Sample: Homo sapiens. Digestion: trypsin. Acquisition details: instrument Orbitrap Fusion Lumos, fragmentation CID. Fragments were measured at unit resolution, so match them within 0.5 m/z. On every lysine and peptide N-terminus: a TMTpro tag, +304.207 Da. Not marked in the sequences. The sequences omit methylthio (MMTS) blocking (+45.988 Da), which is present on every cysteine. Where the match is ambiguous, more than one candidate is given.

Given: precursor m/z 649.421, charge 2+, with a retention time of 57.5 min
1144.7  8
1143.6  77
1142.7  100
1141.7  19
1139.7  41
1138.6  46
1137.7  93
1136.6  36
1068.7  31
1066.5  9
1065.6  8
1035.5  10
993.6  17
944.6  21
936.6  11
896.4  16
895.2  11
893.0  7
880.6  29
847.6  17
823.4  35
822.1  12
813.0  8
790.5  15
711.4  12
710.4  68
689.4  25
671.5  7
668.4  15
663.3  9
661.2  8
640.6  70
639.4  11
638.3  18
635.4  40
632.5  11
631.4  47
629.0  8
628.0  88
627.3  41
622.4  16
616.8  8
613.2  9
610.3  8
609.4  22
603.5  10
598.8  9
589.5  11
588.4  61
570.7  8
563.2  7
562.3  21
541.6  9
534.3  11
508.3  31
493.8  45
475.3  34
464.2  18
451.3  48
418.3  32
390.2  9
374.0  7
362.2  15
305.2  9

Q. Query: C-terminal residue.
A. Lysine (K)

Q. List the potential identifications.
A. GLLTTGK
ID confidence: 99%

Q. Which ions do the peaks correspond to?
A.
640.6,precursor-H2O^2
710.4,y4
588.4,b3
451.3,y1
823.4,y5
475.3,b2
508.3,y2
689.4,b4
609.4,y3
847.6,b6
362.2,b1
790.5,b5
711.4,y4 M+1
589.5,b3 M+1
936.6,y6
610.3,y3 M+1
671.5,b4-H2O

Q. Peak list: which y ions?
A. y1, y2, y3, y4, y5 and y6.